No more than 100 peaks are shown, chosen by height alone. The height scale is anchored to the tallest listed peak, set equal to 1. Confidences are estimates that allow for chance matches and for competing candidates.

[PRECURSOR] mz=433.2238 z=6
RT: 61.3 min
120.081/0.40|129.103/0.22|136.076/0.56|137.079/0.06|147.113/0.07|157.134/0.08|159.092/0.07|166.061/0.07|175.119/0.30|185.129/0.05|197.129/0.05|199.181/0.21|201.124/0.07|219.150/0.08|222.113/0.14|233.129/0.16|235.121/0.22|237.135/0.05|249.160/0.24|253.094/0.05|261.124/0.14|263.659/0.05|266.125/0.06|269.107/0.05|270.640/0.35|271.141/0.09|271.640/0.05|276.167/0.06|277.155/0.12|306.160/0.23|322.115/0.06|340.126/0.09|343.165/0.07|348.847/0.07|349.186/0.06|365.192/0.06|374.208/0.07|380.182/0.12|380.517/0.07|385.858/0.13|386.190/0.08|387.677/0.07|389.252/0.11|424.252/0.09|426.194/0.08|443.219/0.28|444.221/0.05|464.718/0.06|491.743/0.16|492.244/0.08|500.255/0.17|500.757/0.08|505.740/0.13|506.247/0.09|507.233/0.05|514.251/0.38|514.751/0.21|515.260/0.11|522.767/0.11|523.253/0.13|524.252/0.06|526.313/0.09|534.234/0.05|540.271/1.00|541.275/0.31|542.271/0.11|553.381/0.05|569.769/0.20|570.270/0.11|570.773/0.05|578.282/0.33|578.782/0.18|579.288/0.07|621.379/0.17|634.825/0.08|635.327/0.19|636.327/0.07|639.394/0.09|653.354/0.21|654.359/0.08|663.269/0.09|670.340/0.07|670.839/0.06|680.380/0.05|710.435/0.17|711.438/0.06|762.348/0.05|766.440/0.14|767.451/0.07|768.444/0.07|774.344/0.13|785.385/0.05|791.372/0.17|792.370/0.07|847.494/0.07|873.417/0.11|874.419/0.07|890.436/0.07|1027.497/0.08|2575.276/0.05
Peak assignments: 175.12 y1, 306.16 y2, 443.22 y3, 222.11 y3²⁺, 540.27 y4, 270.64 y4²⁺, 653.35 y5, 766.44 y6, 791.37 b6, 890.44 b7, 1027.50 b8, 514.25 b8²⁺, 578.28 b9²⁺, 385.86 b9³⁺, 634.83 b10²⁺, 670.34 b11²⁺, 426.19 y3-NH3, 774.34 b6-NH3, 387.68 b6-NH3²⁺, 873.42 b7-NH3, 505.74 b8-NH3²⁺, 569.77 b9-NH3²⁺, 157.13 internal-LA-CO, 185.13 internal-LA, 233.13 internal-PY-CO, 235.12 internal-PH, 237.14 internal-VH, 249.16 internal-YL-CO, 261.12 internal-PY, 266.13 internal-HQ, 269.11 internal-HM, 277.16 internal-YL, 365.19 internal-VHQ, 374.21 internal-PYL, 534.23 internal-DRFD, 120.08 Imm-F, 136.08 Imm-Y, 137.08 Imm-Y isotope, 271.14 y4²⁺ isotope, 271.64 y4²⁺ 2nd isotope, 386.19 b9³⁺ isotope, 444.22 y3 isotope, 514.75 b8²⁺ isotope, 541.28 y4 isotope, 570.27 b9-NH3²⁺ isotope, 570.77 b9-NH3²⁺ 2nd isotope, 578.78 b9²⁺ isotope, 579.29 b9²⁺ 2nd isotope, 654.36 y5 isotope, 670.84 b11²⁺ isotope, 767.45 y6 isotope, 792.37 b6 isotope, 874.42 b7-NH3 isotope
Likeliest peptide: KEDRFDVHQLANDPYLLPHMR
ID confidence: 99%
Other candidates: none close
Monoisotopic mass: 2593.2860 Da | Intensity explained: 67% | Bond coverage: 12 of 20 | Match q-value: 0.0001 | Protein match: Serine/threonine-protein kinase tousled-like 1 (TLK1, Q9UKI8) | Measured neutral mass: 2593.299 Da | Residues whose order the peaks leave open: K1-D6, N12-Y15
Apparently also in the isolation window: SGVSDHWALDDHHALHLTR, charge 5, m/z 434.22; its peaks: 276.17 y2, 389.25 y3, 526.31 y4, 639.39 y5, 710.44 y6, 847.49 y7

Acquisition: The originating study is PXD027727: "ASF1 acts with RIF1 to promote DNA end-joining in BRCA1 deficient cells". Taxon: Homo sapiens. Recorded for this sample: strain: HEK293T; material: cells; genotype: SFB tag knock-in at endogenous RIF1 N-terminus; treatment: bait: SFB-RIF1; extract: soluble fraction, tandem affinity purification. Proteins were cut into peptides with trypsin. Acquisition: HCD on Q Exactive HF.